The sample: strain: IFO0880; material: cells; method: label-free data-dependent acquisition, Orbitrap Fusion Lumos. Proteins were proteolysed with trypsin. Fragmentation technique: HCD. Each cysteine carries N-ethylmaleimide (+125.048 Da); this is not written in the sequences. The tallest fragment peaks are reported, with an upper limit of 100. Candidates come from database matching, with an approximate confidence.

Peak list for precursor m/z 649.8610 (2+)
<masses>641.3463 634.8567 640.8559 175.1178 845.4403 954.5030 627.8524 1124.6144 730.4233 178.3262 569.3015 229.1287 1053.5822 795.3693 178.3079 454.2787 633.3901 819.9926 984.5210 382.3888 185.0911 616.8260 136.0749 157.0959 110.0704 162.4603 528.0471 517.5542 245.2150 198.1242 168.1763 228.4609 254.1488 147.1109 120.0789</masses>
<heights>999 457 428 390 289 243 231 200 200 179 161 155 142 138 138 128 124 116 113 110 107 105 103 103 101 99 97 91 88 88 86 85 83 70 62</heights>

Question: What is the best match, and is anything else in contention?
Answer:
#1 SPIRDITNGVAR (high)

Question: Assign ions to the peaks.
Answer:
641.3463,precursor-NH3^2
640.8559,precursor-H2O^2
175.1178,y1
845.4403,y8
954.5030,b9
1124.6144,b11
730.4233,y7
569.3015,b5
229.1287,y2-NH3
1053.5822,b10
454.2787,b4
984.5210,y9-NH3
185.0911,b2
157.0959,a2

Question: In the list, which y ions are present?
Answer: y1, y7 and y8.